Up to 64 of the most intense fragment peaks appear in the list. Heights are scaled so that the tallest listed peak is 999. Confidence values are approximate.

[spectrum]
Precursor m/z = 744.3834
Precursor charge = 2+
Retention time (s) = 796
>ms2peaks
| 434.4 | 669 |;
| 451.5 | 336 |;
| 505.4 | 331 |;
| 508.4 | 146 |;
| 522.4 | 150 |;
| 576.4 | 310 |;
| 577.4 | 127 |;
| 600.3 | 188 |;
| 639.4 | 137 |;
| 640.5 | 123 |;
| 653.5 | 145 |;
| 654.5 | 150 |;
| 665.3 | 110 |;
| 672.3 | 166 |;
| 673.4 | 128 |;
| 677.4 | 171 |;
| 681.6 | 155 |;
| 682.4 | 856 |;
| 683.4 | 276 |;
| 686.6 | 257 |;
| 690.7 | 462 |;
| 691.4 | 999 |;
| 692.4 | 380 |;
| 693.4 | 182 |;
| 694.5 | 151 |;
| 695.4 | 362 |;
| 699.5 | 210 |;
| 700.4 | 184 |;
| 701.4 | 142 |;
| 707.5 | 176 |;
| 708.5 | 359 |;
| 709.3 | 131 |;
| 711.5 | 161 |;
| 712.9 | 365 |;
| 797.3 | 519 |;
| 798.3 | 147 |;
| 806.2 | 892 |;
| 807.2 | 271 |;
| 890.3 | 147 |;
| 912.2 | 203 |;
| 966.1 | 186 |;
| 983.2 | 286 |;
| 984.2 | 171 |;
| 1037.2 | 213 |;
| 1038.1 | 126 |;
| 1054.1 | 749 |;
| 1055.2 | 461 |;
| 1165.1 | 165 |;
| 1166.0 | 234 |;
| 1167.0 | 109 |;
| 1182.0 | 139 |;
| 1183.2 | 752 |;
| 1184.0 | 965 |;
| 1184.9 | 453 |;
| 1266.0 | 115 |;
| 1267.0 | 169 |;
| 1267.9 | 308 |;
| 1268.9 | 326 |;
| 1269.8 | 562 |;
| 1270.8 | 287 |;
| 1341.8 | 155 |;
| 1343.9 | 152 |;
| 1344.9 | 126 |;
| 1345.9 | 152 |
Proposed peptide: (itraq8)-EAADDC(cam)AK(itraq8) [99%]
Mods: an iTRAQ 8-plex tag on the N-terminus, carbamidomethylation on C6 and an iTRAQ 8-plex tag on K8
Formula: C47[13C]14H102N16[15N]2O22S
Monoisotopic mass: 1486.7547 Da
Matched intensity: 34%
Bond coverage: 7 of 7
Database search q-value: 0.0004
Measured neutral mass: 1486.752 Da
Peak annotations:
691.4 → b(4)
806.2 → b(5)
682.4 → y(3)
434.4 → b(1)
797.3 → y(4)
692.4 → b(4) 13C
451.5 → y(1)
505.4 → b(2)
576.4 → b(3)
683.4 → y(3) 13C
807.2 → b(5) 13C
522.4 → y(2)
798.3 → y(4) 13C
577.4 → b(3) 13C
665.3 → y(3)-NH3

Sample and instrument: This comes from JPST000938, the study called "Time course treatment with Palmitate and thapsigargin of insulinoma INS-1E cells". Source species: Rattus rattus. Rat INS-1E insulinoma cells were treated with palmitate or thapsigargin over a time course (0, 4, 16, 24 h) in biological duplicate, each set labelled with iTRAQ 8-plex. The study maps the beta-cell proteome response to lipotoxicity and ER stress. Sample details: material: INS-1E insulinoma cells; strain: INS-1E. The protease used was trypsin. Setup: LTQ Orbitrap Velos, CID. Low-resolution MS/MS; allow 0.5 m/z on fragment masses.